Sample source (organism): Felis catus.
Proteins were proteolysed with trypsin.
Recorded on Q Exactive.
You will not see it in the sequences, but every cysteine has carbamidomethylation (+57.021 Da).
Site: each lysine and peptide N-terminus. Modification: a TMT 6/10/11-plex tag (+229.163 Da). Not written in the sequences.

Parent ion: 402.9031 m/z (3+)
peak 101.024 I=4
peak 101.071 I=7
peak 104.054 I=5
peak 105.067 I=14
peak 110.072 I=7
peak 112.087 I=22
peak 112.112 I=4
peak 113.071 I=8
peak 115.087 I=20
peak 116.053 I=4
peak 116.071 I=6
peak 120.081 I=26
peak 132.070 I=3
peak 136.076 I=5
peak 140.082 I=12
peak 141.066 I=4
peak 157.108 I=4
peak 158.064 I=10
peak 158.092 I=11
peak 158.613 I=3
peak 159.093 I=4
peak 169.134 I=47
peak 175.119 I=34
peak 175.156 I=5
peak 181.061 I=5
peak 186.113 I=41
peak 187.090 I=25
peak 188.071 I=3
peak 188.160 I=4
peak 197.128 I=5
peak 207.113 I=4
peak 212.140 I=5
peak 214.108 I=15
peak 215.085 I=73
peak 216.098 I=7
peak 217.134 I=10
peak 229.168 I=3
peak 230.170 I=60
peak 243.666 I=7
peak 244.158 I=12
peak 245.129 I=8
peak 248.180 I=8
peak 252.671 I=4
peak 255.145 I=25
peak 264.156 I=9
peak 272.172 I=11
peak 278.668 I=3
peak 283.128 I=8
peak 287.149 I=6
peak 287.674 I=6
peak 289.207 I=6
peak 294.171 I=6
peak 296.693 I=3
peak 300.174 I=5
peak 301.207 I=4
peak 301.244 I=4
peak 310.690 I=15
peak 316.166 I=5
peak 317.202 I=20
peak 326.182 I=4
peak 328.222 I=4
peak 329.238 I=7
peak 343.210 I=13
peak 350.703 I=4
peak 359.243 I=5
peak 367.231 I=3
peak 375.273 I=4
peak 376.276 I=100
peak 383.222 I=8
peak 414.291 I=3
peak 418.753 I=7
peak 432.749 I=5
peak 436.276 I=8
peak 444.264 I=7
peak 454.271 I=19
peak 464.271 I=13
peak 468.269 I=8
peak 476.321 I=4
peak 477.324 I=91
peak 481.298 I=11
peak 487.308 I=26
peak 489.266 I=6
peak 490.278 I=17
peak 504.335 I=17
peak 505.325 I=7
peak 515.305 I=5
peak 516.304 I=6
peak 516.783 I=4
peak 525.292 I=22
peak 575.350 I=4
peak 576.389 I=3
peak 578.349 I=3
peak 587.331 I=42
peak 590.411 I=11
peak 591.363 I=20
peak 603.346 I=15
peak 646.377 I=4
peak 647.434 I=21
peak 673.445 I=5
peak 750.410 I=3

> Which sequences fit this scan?
SFRPFAPR
Est. probability: 0.99

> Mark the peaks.
y1 +R	175.119
y2 +P	272.172
y3 +A	343.210
y4 +F	490.278
y5 +P	587.331
y5^2+	294.171
b1 +S	317.202
b2 +F	464.271
b3^2+ +R	310.690
b5^2+ +PF	432.749
b6^2+ +A	468.269
y1-18	157.108
y1-17	158.092
y2-17	255.145
y3-17	326.182
b3-17	603.346
b4-17^2+	350.703
a1	289.207
a2	436.276
int. PFA	316.166
imm. R-17	112.087
imm. F	120.081
intact tag	230.170